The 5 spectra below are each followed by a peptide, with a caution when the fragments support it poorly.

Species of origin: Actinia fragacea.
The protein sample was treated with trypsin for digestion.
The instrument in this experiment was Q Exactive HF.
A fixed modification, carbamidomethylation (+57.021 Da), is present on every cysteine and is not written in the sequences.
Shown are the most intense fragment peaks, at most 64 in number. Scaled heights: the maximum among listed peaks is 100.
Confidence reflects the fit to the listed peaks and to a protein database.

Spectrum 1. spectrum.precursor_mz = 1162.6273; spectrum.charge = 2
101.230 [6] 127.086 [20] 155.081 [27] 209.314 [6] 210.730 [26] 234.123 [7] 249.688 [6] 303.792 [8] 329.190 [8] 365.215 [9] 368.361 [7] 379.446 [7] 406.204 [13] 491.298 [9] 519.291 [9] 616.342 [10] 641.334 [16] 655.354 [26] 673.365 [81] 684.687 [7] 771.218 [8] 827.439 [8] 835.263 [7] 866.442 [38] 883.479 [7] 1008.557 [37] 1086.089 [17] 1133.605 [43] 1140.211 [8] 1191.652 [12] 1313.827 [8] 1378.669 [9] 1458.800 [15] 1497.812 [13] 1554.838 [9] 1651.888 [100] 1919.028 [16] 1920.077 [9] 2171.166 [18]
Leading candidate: GPPGPPGLPGPPGLPGLPGAPAGPSGR (probable, 90%)
Labelled peaks: y7 641.33; y10 +PGA 866.44; y13 +PGL 1133.61; y17 1497.81; y18 +G 1554.84; y19 +P 1651.89; y22 +PGL 1919.03; y23 2+ +P 1008.56; b2 +GP 155.08; b5 +PGP 406.20; b8 +PGL 673.37; b10 +PG 827.44; b14 1191.65; b17 +PGL 1458.80; b3-H2O 234.12; b8-H2O 655.35; a2 127.09; int(PPGL) 365.22; int(PGPPGL) 519.29

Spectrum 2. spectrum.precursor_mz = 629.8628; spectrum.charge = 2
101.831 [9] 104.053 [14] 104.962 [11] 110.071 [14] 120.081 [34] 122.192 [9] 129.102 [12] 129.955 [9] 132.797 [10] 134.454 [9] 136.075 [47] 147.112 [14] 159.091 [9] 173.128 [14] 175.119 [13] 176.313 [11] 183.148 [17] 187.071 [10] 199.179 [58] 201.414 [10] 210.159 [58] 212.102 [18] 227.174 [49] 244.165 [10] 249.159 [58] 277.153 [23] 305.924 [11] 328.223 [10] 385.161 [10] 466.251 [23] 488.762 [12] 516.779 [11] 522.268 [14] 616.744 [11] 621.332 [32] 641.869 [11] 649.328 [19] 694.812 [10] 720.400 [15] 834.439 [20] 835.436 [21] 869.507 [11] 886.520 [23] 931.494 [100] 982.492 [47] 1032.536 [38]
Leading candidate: ILTPNVVEFAR (confident, 99%)
Labelled peaks: y1 +R 175.12; y4 +EFA 522.27; y5 +V 621.33; y6 +V 720.40; y7 +N 834.44; y8 +P 931.49; y8 2+ 466.25; y9 +T 1032.54; y9 2+ 516.78; b2 +IL 227.17; b3 +T 328.22; a2 199.18; int(PN) 212.10; immonium F 120.08; y7 M+1 835.44

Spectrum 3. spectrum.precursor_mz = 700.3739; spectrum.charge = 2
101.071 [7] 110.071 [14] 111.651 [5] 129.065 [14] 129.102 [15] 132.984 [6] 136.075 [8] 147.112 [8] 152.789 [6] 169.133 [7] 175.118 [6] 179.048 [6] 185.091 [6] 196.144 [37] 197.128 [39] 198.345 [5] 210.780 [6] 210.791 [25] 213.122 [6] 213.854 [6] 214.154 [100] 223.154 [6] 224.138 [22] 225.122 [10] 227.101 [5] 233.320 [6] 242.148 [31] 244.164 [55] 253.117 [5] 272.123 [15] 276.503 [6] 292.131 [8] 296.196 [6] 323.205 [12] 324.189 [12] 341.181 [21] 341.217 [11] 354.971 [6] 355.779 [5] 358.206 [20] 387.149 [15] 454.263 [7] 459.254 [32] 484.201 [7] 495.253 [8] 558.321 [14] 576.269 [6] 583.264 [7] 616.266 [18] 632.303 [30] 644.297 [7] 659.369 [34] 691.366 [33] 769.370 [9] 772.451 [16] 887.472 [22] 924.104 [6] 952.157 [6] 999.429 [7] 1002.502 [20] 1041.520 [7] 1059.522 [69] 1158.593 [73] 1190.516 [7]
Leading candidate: QIVGDDLTVTNPK (confident, 99%)
Labelled peaks: y1 +K 147.11; y2 +P 244.16; y3 +N 358.21; y4 +T 459.25; y5 +V 558.32; y6 +T 659.37; y7 +L 772.45; y8 +D 887.47; y9 +D 1002.50; y10 +G 1059.52; y11 +V 1158.59; b2 +QI 242.15; b3 +V 341.22; y1-H2O 129.10; y3-NH3 341.18; y10-H2O 1041.52; b2-H2O 224.14; b2-NH3 225.12; b3-H2O 323.21; b3-NH3 324.19; b5-H2O 495.25; a1 101.07; a2 214.15; p-H2O 2+ 691.37; int(VGD) 272.12; int(VGDD) 387.15

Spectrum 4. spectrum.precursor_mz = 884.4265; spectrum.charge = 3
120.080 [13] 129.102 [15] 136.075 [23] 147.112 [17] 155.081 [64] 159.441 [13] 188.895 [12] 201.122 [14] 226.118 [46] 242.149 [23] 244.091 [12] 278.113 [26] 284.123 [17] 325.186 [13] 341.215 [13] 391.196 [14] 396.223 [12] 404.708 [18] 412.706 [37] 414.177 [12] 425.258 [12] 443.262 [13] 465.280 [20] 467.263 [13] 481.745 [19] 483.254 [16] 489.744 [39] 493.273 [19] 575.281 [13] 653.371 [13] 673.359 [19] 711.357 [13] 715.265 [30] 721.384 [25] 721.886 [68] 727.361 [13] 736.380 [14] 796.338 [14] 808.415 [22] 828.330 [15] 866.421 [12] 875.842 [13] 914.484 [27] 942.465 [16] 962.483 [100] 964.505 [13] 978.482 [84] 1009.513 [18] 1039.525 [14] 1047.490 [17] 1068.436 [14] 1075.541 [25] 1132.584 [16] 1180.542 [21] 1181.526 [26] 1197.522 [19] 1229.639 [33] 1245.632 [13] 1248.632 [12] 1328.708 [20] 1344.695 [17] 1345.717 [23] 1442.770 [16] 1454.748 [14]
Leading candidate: GDPGEMGAPGAAGLP[Oxidation]GAPGLPGPPGPMGPR (unlikely, 10%); else GDPGEMGAPGAAGLPGAP[Oxidation]GLPGPPGPMGPR (unlikely, 10%); else GDPGEMGAP[Oxidation]GAAGLPGAPGLPGPPGPMGPR (unlikely, 10%); else anything else (likely, 70%)
Too few site-determining ions to place the modification firmly.
Labelled peaks under the best match: y7 711.36; y8 +P 808.42; y8 2+ 404.71; y10 +PG 962.48; y10 2+ 481.75; y12 +GL 1132.58; y13 +P 1229.64; b8 715.27; b13 1068.44; b14 +L 1181.53; y16-NH3 2+ 727.36; int(GAP) 226.12; int(AGL) 242.15; int(PGE) 284.12; int(GLPG) 325.19

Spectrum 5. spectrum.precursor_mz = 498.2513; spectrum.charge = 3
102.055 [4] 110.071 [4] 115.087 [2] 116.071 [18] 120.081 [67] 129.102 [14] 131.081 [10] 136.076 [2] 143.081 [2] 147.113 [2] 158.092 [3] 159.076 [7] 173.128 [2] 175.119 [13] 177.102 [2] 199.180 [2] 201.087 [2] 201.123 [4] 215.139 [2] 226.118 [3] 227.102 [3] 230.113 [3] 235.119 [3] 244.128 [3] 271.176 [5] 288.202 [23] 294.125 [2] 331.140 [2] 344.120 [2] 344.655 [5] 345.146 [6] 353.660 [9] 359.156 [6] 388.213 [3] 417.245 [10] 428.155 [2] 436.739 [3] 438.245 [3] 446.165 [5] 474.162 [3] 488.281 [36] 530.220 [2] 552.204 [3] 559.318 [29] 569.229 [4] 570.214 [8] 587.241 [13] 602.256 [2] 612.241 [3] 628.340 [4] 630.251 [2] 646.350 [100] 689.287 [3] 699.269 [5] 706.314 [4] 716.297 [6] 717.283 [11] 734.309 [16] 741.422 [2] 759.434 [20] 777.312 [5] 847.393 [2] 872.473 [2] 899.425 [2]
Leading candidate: DKDGNGFISAAELR (confident, 98%)
Labelled peaks: y1 +R 175.12; y2 +L 288.20; y3 +E 417.25; y4 +A 488.28; y5 +A 559.32; y6 +S 646.35; y7 +I 759.43; b2 +DK 244.13; b3 +D 359.16; b5 +GN 530.22; b6 +G 587.24; b6 2+ 294.13; b7 +F 734.31; b8 +I 847.39; y1-NH3 158.09; y2-NH3 271.18; y6-H2O 628.34; y7-H2O 741.42; b2-H2O 226.12; b2-NH3 227.10; b6-H2O 569.23; b6-NH3 570.21; b7-H2O 716.30; b7-NH3 717.28; a7 706.31; int(AA-CO) 115.09; int(SA-CO) 131.08; int(AA) 143.08; int(SA) 159.08; int(IS-CO) 173.13; int(AE) 201.09; int(IS) 201.12; int(SAA) 230.11; int(DGNG) 344.12; immonium E 102.06; immonium F 120.08